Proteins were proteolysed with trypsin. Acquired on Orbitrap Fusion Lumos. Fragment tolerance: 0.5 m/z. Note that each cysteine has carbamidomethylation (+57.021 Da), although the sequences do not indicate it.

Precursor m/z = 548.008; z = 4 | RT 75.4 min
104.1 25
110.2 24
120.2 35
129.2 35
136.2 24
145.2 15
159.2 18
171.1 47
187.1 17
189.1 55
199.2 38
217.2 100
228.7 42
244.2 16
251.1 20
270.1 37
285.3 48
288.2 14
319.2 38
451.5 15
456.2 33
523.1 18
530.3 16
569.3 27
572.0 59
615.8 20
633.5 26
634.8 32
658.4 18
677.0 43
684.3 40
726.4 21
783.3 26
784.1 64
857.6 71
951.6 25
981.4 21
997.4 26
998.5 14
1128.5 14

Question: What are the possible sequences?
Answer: TDAGMFDVSHMTIVDLHGSR
Confidence: firm

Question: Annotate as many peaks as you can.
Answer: [(104.1, "imm M"), (110.2, "imm H"), (120.2, "imm F"), (189.1, "a2"), (217.2, "b2"), (228.7, "y4++"), (244.2, "y2-H2O"), (270.1, "b3-H2O"), (285.3, "y5++"), (288.2, "b3"), (319.2, "y3"), (456.2, "y4"), (523.1, "y14+++"), (569.3, "y5"), (572.0, "y15+++"), (615.8, "y16+++"), (633.5, "y11++"), (634.8, "y17+++"), (658.4, "y18+++"), (677.0, "y12++"), (684.3, "y6"), (726.4, "y13++"), (783.3, "y7"), (784.1, "y14++"), (857.6, "y15++"), (951.6, "y17++"), (997.4, "y9"), (998.5, "y9 M+1"), (1128.5, "y10")]

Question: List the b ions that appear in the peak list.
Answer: b2 and b3.

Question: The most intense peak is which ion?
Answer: m/z: 217.2 | Ion: b2 | Description: the first 2 residues (TD), charge 1+